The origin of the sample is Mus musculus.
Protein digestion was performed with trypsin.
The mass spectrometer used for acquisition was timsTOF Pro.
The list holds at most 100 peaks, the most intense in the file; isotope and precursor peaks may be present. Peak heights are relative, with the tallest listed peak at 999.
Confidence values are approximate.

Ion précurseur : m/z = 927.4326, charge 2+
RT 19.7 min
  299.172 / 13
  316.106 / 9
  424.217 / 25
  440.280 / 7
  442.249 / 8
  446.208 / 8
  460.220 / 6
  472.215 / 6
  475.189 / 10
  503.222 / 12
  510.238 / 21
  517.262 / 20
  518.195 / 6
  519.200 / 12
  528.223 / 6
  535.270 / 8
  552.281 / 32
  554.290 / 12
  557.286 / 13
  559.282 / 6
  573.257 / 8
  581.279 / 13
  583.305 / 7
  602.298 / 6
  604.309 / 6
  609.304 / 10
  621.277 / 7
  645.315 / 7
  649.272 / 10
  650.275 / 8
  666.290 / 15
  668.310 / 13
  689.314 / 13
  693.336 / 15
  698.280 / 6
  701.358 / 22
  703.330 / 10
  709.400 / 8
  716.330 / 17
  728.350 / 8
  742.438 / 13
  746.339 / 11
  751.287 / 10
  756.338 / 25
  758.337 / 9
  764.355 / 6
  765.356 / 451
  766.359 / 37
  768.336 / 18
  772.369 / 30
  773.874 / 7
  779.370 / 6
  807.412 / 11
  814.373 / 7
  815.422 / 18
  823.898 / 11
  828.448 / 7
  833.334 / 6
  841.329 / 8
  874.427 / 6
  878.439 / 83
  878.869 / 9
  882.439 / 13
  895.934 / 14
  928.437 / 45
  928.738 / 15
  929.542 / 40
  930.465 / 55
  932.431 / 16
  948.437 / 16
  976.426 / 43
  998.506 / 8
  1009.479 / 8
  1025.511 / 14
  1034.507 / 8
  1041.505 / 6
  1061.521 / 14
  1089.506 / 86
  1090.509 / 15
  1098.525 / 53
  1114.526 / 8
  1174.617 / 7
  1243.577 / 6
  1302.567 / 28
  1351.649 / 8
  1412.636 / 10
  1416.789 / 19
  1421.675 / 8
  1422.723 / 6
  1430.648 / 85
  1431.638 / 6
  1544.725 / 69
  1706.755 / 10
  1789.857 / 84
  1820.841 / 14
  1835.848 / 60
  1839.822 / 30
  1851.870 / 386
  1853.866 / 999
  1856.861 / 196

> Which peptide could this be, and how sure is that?
YFLQGM(ox)GYIPSASM(ox)TR (very strong, 99%)

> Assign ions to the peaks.
299.172: internal LQG
424.217: b3
446.208: internal LQGM(ox)
510.238: y4
552.281: b4
581.279: y5
604.309: y6-CH4SO
609.304: b5
668.310: y6
701.358: y7-CH4SO
756.338: b6
765.356: y7
766.359: y7 M+1
772.369: y14 2+
878.439: y8
976.426: b8
1025.511: b9-CH4SO
1041.505: y9
1089.506: b9
1090.509: b9 M+1
1098.525: y10
1302.567: y12
1412.636: y13-H2O
1430.648: y13
1853.866: p

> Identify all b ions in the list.
b3, b4, b5, b6, b8 and b9.

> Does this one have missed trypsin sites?
Count: 0.

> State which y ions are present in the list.
y4, y5, y6, y7, y8, y9, y10, y12, y13 and y14.

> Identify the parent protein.
Protein NDRG3 (Ndrg3, Q9QYF9), residues 308 to 323.